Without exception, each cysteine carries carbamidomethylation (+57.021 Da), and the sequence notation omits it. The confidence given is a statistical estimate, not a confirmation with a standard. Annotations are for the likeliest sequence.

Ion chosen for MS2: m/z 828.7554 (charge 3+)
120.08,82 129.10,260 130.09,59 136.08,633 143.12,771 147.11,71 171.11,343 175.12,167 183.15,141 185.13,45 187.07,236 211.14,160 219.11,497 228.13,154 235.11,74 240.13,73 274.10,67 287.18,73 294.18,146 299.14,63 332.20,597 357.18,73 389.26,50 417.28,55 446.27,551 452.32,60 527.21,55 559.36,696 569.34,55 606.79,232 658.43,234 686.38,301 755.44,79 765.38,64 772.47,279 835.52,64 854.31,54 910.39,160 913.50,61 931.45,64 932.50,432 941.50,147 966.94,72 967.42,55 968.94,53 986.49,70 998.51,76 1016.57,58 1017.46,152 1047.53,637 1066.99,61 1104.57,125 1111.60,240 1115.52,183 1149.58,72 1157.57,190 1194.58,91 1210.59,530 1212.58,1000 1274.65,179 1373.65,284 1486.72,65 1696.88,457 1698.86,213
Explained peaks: 175.12 y1 +R | 389.26 y3 +TL | 446.27 y4 +G | 559.36 y5 +L | 658.43 y6 +V | 772.47 y7 +N | 932.50 y8 +C | 1047.53 y9 +D | 1210.59 y10 +Y | 1373.65 y11 +Y | 1486.72 y12 +L | 1696.88 y14 +PL | 1157.57 y20^2 | 171.11 b2 +AV | 228.13 b3 +G | 357.18 b4 +E | 998.51 b10 | 1111.60 b11 +L | 1274.65 b12 +Y | 755.44 y7-NH3 | 143.12 a2 | 183.15 int PL-CO | 187.07 int GE | 211.14 int PL | 274.10 int GES | 452.32 int KPLL | 136.08 imm. Y
Candidates, best first: {"AVGESSEKPLLYYDCNVLGTLR": "99%"}
Mods: only the fixed ones; Chemical formula: C109H174N28O36S; Calculated monoisotopic mass: 2483.2366 Da; Error: +3.1 ppm; Bond coverage: 15 of 21; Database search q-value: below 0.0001; Protein: UDP-glucose 4-epimerase (galE-1, F8WJQ7); Position in protein: 85-106; Species: Brucella abortus; Residues the ladder does not order: A1-V2, S5-K8, P9-L10, T20-L21

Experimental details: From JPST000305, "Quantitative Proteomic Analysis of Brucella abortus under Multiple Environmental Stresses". Material from Brucella abortus was analysed. Recorded for this sample: strain: 104-M; material: cells. Proteins were cut into peptides with trypsin. The instrument in this experiment was Q Exactive.